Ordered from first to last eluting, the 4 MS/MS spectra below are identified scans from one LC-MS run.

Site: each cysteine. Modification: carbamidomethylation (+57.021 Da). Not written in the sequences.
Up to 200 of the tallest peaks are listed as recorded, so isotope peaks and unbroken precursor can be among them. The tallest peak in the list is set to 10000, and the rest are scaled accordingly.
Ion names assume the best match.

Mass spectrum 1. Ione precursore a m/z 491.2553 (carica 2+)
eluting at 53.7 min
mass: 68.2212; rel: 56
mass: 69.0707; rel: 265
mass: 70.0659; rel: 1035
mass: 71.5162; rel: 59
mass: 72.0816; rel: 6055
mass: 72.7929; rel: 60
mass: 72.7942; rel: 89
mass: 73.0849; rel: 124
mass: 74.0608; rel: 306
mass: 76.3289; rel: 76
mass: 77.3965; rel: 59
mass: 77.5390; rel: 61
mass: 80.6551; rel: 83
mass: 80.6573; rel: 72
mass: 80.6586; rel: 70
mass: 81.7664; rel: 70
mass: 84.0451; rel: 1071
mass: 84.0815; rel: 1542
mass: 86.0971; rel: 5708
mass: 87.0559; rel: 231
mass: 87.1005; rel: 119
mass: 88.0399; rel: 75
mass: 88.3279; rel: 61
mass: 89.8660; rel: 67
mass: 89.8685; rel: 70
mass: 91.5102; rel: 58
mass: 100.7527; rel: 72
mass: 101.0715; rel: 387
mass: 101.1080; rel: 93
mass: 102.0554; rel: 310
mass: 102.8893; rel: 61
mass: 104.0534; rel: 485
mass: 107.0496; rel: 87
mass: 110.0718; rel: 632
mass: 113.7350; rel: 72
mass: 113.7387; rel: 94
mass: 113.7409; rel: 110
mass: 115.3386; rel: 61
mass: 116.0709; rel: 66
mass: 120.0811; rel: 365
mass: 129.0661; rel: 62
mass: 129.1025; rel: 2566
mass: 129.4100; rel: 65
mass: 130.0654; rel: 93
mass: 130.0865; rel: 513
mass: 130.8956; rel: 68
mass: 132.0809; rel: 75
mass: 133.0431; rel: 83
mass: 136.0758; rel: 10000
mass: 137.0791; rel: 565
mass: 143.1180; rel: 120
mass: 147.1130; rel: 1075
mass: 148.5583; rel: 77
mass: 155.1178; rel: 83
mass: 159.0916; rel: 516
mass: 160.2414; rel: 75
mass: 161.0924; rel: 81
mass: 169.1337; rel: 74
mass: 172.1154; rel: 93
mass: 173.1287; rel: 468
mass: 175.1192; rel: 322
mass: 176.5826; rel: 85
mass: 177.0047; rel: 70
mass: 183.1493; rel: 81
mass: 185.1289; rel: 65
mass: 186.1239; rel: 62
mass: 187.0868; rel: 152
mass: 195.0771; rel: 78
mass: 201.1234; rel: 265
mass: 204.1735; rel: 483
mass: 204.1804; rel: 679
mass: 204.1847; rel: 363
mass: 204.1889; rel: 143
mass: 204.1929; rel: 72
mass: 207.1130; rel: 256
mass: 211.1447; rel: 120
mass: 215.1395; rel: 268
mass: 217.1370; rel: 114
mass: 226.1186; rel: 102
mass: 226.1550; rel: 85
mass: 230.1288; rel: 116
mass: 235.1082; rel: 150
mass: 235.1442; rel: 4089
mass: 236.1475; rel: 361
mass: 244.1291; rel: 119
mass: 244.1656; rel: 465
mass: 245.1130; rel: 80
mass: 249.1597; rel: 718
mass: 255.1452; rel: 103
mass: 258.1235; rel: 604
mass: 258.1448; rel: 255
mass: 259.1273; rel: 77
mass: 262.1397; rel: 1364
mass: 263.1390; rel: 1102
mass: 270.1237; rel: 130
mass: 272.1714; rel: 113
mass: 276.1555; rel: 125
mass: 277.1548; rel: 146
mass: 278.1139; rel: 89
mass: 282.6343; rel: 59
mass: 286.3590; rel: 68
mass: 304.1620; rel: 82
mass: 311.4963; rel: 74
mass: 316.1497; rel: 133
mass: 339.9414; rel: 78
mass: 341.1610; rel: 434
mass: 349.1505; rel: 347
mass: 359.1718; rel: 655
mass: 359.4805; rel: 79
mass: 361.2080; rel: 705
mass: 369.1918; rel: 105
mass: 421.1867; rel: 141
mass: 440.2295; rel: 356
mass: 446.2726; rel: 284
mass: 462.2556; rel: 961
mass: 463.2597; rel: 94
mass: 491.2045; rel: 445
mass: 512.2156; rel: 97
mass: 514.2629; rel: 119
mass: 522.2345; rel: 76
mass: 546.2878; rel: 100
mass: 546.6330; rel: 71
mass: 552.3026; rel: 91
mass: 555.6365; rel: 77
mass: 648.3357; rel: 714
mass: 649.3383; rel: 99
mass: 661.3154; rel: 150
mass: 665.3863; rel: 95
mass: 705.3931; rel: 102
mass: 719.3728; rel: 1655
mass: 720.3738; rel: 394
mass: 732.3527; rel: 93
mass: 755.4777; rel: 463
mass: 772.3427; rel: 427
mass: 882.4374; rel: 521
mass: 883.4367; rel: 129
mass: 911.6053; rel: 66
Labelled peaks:
147.1130,y1
262.1397,y2
361.2080,y3
462.2556,y4
648.3357,y5
719.3728,y6
882.4374,y7
263.1390,b2
129.1025,y1-H2O
130.0865,y1-NH3
244.1291,y2-H2O
245.1130,y2-NH3
235.1442,a2
173.1287,int TV-CO
201.1234,int TV
207.1130,int YA-CO
230.1288,int AW-CO
235.1082,int YA
258.1235,int AW
316.1497,int TVD
341.1610,int AWT-H2O
359.1718,int AWT
421.1867,int YAW
522.2345,int YAWT
72.0816,immonium V
74.0608,immonium T
84.0815,immonium K-NH3
88.0399,immonium D
101.1080,immonium K
136.0758,immonium Y
159.0916,immonium W
73.0849,immonium V M+1
137.0791,immonium Y M+1
236.1475,a2 M+1
259.1273,int AW M+1
463.2597,y4 M+1
649.3383,y5 M+1
720.3738,y6 M+1
883.4367,y7 M+1
Call: VYAWTVDK (prob. 99%)

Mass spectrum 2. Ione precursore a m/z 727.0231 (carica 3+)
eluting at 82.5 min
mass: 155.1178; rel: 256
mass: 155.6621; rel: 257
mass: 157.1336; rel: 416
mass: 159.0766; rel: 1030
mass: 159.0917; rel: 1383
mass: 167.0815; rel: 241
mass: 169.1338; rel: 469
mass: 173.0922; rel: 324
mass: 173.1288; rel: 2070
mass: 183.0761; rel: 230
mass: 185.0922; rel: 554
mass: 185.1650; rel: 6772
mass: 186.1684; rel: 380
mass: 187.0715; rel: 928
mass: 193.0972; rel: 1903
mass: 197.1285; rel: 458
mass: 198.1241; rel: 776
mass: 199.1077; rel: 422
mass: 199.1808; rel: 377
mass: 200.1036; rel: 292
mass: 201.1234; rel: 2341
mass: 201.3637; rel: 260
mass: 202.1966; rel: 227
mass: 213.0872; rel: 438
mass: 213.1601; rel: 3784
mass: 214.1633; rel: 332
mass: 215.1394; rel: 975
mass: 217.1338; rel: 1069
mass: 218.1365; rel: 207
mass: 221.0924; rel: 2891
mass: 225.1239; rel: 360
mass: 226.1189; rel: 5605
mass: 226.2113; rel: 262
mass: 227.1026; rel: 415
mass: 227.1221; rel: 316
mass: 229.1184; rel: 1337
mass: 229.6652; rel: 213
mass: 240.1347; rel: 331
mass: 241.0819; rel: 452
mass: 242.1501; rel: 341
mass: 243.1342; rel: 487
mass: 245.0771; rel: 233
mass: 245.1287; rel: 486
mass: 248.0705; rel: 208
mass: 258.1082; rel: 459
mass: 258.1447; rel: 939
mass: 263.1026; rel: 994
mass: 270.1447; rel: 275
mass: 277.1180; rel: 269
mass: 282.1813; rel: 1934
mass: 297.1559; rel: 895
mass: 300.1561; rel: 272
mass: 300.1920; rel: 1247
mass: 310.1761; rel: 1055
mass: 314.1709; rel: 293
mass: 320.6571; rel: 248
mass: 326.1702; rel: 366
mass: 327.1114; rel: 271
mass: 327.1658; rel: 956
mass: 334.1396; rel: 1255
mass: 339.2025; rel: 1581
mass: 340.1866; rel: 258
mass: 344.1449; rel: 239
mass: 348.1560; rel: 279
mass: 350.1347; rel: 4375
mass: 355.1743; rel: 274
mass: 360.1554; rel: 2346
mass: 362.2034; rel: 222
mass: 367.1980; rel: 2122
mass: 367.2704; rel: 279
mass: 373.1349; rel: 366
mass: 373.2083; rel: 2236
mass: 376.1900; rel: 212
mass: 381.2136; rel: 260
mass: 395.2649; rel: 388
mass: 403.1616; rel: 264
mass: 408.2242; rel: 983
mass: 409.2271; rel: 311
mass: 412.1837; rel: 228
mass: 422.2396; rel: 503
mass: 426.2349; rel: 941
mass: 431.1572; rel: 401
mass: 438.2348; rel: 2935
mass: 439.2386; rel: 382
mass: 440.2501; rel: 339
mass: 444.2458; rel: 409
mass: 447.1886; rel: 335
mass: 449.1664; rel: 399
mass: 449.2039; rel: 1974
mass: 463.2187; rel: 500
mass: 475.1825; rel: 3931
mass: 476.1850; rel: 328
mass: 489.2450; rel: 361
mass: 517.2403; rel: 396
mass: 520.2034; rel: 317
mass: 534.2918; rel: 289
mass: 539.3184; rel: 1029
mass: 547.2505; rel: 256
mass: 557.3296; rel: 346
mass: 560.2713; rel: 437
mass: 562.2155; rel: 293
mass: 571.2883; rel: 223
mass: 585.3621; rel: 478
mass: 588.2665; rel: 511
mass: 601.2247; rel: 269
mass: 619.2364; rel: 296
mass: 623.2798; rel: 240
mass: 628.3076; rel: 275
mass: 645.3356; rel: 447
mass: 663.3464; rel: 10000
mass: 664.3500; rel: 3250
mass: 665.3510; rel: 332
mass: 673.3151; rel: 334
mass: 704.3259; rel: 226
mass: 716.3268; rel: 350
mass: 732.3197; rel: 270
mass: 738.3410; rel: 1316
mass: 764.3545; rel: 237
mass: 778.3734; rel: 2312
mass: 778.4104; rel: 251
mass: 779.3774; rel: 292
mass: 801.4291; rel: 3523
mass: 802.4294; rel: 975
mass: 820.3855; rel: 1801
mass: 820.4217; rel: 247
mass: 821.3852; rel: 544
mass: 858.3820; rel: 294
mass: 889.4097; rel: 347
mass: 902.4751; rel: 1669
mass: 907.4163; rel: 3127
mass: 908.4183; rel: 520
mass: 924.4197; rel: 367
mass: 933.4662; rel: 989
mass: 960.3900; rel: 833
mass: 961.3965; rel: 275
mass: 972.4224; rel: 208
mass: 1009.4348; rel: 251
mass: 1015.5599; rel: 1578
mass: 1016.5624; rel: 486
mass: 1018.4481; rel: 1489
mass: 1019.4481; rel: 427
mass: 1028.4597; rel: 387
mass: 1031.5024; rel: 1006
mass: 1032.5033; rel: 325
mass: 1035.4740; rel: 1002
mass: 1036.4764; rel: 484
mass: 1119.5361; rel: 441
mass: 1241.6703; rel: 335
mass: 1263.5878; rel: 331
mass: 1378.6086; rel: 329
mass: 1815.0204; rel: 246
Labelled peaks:
310.1761,y2
367.1980,y3
438.2348,y4
663.3464,y6
778.3734,y7
907.4163,y8
1035.4740,y9
1263.5878,y11
1031.5024,b10
889.4097,y8-H2O
1018.4481,y9-NH3
240.1347,int SIG-H2O
258.1447,int SIG
282.1813,int VSI-H2O
297.1559,int PQA
300.1920,int VSI
373.1349,int QED
412.1837,int DPQA
517.2403,int PQAGY
439.2386,y4 M+1
664.3500,y6 M+1
665.3510,y6 M+2
779.3774,y7 M+1
908.4183,y8 M+1
1019.4481,y9-NH3 M+1
1032.5033,b10 M+1
1036.4764,y9 M+1
Call: VVSIGSPFEDLQEDPQAGYK (prob. 90%)

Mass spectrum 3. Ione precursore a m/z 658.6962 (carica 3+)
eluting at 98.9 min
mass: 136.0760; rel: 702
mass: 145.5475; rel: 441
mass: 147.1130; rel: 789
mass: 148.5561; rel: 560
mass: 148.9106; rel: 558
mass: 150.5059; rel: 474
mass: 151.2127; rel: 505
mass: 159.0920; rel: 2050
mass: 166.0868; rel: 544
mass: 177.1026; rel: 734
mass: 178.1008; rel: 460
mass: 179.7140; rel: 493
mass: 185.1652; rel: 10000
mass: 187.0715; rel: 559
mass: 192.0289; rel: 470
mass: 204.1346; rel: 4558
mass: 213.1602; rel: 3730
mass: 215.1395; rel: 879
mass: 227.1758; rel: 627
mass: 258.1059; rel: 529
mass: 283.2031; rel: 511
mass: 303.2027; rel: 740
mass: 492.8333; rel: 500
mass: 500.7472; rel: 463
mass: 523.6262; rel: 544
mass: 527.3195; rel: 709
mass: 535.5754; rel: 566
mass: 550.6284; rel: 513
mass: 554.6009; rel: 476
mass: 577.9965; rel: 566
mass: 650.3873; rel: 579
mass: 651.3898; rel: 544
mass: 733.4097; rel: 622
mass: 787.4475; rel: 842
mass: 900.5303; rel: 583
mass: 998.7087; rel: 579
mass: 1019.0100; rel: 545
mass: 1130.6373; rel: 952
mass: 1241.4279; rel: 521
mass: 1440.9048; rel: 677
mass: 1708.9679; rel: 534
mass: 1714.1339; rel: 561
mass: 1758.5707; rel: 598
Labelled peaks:
147.1130,y1
204.1346,y2
303.2027,y3
650.3873,y6
787.4475,y7
900.5303,y8
213.1602,b2
185.1652,a2
187.0715,int EG
215.1395,int LT
Call: VLEGFEGLTQLHSLFVGK (prob. 90%)

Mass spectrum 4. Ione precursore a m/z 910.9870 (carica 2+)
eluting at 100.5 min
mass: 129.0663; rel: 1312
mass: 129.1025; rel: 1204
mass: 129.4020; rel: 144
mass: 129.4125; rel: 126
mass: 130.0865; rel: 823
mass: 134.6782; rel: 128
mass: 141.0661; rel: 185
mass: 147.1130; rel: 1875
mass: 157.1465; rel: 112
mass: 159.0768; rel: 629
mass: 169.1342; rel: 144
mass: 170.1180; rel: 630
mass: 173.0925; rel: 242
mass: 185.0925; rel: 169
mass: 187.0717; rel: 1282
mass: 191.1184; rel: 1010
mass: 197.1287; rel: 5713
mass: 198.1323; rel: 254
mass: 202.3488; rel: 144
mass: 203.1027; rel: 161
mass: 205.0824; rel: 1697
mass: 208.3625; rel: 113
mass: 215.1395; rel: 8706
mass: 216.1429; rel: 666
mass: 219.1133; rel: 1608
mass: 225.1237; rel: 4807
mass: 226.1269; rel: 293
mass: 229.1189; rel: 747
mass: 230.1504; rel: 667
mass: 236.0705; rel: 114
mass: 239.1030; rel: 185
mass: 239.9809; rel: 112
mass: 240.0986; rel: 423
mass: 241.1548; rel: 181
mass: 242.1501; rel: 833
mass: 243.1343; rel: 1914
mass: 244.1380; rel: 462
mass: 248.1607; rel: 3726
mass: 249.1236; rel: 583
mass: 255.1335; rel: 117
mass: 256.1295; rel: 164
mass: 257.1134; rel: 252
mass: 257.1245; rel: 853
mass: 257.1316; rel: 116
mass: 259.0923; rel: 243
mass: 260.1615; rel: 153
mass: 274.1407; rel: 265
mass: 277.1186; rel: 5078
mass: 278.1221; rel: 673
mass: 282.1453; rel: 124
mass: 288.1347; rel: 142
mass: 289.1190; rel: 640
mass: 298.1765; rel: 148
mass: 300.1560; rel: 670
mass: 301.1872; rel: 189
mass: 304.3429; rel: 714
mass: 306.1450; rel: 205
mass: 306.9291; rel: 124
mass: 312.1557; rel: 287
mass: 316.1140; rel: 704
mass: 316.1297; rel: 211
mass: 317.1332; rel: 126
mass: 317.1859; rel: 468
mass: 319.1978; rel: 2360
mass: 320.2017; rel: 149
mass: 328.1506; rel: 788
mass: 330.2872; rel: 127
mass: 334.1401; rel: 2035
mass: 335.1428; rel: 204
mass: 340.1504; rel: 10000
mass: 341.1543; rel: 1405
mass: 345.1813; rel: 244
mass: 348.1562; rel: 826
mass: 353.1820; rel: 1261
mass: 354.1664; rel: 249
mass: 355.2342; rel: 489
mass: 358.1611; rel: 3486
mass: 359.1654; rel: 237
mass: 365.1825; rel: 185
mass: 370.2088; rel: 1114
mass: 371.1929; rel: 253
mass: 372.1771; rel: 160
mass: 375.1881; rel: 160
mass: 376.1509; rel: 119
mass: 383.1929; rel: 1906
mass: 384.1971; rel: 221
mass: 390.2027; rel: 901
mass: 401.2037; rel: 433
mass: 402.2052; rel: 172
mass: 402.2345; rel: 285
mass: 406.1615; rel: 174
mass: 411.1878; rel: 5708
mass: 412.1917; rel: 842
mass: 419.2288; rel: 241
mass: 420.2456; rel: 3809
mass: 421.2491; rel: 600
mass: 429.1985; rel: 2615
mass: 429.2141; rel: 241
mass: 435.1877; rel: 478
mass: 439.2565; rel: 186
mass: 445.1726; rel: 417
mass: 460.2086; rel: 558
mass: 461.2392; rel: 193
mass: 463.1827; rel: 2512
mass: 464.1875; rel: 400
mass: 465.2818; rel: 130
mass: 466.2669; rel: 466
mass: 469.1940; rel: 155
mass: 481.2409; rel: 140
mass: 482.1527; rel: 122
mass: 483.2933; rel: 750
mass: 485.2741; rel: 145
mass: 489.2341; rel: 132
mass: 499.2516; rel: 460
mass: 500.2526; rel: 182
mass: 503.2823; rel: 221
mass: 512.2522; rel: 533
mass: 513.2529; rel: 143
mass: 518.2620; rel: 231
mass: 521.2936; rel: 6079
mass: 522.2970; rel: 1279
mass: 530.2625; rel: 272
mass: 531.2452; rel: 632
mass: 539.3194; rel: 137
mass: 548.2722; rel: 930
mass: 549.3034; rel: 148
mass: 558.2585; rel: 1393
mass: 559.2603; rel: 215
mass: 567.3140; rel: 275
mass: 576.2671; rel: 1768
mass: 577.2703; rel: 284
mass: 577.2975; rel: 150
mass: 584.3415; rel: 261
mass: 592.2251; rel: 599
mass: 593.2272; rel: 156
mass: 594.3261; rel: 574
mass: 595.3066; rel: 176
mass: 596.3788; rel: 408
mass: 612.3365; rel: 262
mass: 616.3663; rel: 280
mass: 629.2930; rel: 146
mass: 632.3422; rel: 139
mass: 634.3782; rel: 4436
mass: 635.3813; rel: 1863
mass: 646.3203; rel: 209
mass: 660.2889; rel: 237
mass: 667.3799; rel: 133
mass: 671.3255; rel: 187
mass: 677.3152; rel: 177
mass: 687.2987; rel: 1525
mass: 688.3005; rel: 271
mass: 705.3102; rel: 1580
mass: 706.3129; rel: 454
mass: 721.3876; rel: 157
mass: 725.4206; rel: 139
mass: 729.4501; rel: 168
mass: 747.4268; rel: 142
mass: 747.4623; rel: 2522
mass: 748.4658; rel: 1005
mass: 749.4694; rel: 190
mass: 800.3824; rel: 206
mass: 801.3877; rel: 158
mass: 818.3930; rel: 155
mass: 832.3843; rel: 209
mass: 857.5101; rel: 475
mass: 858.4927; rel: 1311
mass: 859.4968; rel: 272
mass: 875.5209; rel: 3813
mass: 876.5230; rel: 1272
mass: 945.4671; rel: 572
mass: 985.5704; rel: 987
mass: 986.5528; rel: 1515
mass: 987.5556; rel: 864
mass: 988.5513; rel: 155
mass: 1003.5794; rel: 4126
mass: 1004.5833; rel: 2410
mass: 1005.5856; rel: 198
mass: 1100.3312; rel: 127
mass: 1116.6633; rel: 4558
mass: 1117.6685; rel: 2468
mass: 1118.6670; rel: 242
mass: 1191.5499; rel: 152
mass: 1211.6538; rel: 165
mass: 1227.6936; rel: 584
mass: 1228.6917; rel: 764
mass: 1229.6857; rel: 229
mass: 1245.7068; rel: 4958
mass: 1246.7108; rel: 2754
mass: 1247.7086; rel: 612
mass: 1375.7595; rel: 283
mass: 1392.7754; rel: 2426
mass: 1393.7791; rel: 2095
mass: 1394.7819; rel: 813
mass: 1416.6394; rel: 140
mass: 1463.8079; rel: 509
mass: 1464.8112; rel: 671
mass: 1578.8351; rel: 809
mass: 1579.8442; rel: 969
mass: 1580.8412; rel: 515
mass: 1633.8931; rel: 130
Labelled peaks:
147.1130,y1
248.1607,y2
319.1978,y3
420.2456,y4
521.2936,y5
634.3782,y6
747.4623,y7
875.5209,y8
1003.5794,y9
1116.6633,y10
1245.7068,y11
1392.7754,y12
1463.8079,y13
1578.8351,y14
243.1343,b2
358.1611,b3
429.1985,b4
576.2671,b5
705.3102,b6
818.3930,b7
129.1025,y1-H2O
130.0865,y1-NH3
230.1504,y2-H2O
301.1872,y3-H2O
402.2345,y4-H2O
503.2823,y5-H2O
616.3663,y6-H2O
729.4501,y7-H2O
857.5101,y8-H2O
858.4927,y8-NH3
985.5704,y9-H2O
986.5528,y9-NH3
1227.6936,y11-H2O
1375.7595,y12-NH3
225.1237,b2-H2O
340.1504,b3-H2O
411.1878,b4-H2O
558.2585,b5-H2O
687.2987,b6-H2O
800.3824,b7-H2O
215.1395,a2
401.2037,a4
548.2722,a5
677.3152,a6
159.0768,int DA-CO
173.0925,int TA
185.0925,int TT-H2O
187.0717,int DA
191.1184,int AF-CO
203.1027,int TT
219.1133,int AF
229.1189,int ID
242.1501,int LQ
249.1236,int FE-CO
256.1295,int TTA-H2O
257.1245,int QQ
274.1407,int TTA
277.1186,int FE
300.1560,int IDA
334.1401,int DAF
348.1562,int AFE
353.1820,int ELQ-H2O
355.2342,int QIL
370.2088,int LQQ
371.1929,int ELQ
375.1881,int TTAT
390.2027,int FEL
461.2392,int AFEL
463.1827,int DAFE
483.2933,int LQQI
499.2516,int ELQQ
518.2620,int FELQ
216.1429,a2 M+1
226.1269,b2-H2O M+1
244.1380,b2 M+1
278.1221,int FE M+1
320.2017,y3 M+1
335.1428,int DAF M+1
341.1543,b3-H2O M+1
359.1654,b3 M+1
402.2052,a4 M+1
412.1917,b4-H2O M+1
421.2491,y4 M+1
464.1875,int DAFE M+1
500.2526,int ELQQ M+1
522.2970,y5 M+1
559.2603,b5-H2O M+1
577.2703,b5 M+1
635.3813,y6 M+1
688.3005,b6-H2O M+1
706.3129,b6 M+1
748.4658,y7 M+1
749.4694,y7 M+2
801.3877,b7-H2O M+1
859.4968,y8-NH3 M+1
876.5230,y8 M+1
987.5556,y9-NH3 M+1
988.5513,y9-NH3 M+2
1004.5833,y9 M+1
1005.5856,y9 M+2
1117.6685,y10 M+1
1118.6670,y10 M+2
1228.6917,y11-H2O M+1
1229.6857,y11-H2O M+2
1246.7108,y11 M+1
1247.7086,y11 M+2
1393.7791,y12 M+1
1394.7819,y12 M+2
1464.8112,y13 M+1
1579.8442,y14 M+1
1580.8412,y14 M+2
Call: EIDAFELQQILTTATK (prob. 99%)

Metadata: Proteins were proteolysed with trypsin. Instrument: Q Exactive.